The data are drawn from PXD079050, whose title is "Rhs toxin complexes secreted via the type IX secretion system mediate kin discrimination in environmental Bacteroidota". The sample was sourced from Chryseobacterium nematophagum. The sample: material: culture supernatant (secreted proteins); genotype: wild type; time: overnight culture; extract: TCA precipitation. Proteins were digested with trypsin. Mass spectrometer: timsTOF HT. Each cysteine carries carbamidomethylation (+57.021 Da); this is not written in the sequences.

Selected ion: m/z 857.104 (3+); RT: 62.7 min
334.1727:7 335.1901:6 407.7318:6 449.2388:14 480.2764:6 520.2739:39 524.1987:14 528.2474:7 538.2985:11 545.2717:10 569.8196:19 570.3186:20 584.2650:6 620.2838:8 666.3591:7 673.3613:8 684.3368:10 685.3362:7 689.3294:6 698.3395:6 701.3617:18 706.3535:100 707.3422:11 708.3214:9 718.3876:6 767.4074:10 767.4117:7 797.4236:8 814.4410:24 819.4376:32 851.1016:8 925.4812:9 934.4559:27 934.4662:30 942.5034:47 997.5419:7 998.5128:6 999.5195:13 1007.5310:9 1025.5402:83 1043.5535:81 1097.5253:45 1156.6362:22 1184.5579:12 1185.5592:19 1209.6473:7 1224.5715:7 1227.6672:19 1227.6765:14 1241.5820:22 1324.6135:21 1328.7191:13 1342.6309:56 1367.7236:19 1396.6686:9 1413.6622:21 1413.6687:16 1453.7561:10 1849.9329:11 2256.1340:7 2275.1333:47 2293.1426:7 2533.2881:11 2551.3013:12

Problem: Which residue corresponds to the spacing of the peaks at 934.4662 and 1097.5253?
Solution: The match is tyrosine (Y): gap 163.0591, residue mass 163.0633.

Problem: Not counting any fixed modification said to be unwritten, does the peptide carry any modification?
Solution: No, none to report.

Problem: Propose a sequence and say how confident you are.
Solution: YLGPNGVLQTLATGSYDIWANTSK
Estimated confidence: very high

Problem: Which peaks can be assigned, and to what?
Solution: [(335.1901, "y3"), (449.2388, "y4"), (520.2739, "y5"), (706.3535, "y6"), (819.4376, "y7"), (934.4662, "y8"), (1097.5253, "y9"), (1184.5579, "y10"), (1241.5820, "y11"), (1342.6309, "y12"), (1413.6622, "y13"), (707.3422, "y13++"), (2293.1426, "y22"), (334.1727, "b3"), (545.2717, "b5"), (701.3617, "b7"), (814.4410, "b8"), (942.5034, "b9"), (1043.5535, "b10"), (1156.6362, "b11"), (1227.6765, "b12"), (1328.7191, "b13"), (689.3294, "y6-NH3"), (584.2650, "y10-NH3++"), (1324.6135, "y12-H2O"), (698.3395, "y13-H2O++"), (2275.1333, "y22-H2O"), (528.2474, "b5-NH3"), (684.3368, "b7-NH3"), (797.4236, "b8-NH3"), (925.4812, "b9-NH3"), (1025.5402, "b10-H2O"), (1209.6473, "b12-H2O"), (1367.7236, "b14-H2O"), (851.1016, "p-H2O+++"), (685.3362, "b7-NH3 iso1")]